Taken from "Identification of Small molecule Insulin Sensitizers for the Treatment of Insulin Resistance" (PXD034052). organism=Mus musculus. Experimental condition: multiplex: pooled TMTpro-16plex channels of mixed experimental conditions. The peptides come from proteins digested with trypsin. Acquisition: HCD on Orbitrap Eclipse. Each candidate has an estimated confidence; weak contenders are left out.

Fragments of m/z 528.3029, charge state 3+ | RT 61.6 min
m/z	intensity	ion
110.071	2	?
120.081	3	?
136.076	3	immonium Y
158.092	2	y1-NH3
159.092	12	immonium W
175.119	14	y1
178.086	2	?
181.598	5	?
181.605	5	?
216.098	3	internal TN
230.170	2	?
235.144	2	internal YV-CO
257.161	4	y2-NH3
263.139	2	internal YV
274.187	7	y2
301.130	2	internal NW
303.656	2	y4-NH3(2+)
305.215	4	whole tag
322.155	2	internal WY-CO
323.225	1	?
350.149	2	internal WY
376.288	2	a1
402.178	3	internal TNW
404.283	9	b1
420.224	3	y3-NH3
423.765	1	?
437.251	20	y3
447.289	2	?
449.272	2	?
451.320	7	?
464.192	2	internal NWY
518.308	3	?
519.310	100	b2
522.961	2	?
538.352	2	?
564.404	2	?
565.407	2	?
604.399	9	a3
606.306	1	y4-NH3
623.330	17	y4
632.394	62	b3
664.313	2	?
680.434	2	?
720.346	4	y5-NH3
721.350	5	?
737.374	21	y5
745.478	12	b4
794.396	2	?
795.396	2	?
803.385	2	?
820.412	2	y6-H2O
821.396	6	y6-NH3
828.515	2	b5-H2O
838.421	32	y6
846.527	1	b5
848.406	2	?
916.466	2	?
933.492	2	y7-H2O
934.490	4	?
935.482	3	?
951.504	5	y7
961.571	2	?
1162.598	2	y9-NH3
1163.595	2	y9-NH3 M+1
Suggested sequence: [TMTpro]-VDILTNWYVR
Estimated probability: 99%
Other possibilities: n/a
Mods: a TMTpro tag on the N-terminus; Formula: C68[13C]7H116N16[15N]2O19; Monoisotopic mass: 1581.8840 Da; Error: +1.8 ppm; Explained intensity: 84%; Source protein: Isoleucine--tRNA ligase, cytoplasmic (Iars1, Q8BU30); Protein positions: 727-736; Precursor neutral mass: 1581.887 Da; Residues the ladder does not order: none